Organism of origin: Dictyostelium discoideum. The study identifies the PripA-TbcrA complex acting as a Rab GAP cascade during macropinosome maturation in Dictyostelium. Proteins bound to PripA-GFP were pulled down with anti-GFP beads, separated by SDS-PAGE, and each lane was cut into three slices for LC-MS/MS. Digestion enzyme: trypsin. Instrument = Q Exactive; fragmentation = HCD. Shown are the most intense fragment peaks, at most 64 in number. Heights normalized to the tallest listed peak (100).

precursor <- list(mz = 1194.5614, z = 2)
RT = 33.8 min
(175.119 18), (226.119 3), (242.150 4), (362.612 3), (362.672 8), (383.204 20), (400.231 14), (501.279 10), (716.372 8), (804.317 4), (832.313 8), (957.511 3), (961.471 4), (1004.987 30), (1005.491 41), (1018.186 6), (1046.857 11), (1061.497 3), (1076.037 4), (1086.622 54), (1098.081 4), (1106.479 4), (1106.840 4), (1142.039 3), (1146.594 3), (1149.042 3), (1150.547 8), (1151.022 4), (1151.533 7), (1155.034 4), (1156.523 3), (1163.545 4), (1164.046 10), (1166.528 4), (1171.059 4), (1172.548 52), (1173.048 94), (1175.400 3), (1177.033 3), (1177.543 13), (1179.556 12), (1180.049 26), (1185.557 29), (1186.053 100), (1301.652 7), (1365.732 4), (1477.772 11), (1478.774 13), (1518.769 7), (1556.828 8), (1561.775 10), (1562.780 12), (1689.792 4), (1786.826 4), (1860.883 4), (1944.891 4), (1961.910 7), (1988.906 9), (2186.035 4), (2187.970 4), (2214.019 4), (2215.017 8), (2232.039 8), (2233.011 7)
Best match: not identified